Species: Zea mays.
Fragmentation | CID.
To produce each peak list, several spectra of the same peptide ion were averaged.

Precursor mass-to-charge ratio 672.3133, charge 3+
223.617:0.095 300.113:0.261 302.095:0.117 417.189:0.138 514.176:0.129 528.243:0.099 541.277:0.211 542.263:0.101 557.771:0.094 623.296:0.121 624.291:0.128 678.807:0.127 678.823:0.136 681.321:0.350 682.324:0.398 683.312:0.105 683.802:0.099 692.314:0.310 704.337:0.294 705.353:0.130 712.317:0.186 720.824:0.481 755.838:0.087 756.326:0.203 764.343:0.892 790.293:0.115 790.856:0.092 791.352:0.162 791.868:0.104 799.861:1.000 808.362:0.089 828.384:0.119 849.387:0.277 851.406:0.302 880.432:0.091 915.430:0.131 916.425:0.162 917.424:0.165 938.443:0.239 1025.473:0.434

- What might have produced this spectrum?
  ESTVASGPNFSSFYTQHR
ID confidence: near certain, 99%

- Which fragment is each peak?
  y14++ at 799.86, y13++ at 764.34, y12++ at 720.82, y8 at 1025.47, y11++ at 692.31, y6 at 851.41, y5 at 704.34, y15++ at 849.39, b3-H2O at 300.11, y7 at 938.44, y4 at 541.28, y12-NH3++ at 712.32, y14-NH3++ at 791.35, b4 at 417.19, y11-H2O++ at 683.31, y14-NH3++ 13C at 791.87, y11-NH3++ at 683.80, y14-H2O++ at 790.86, y13-NH3++ at 755.84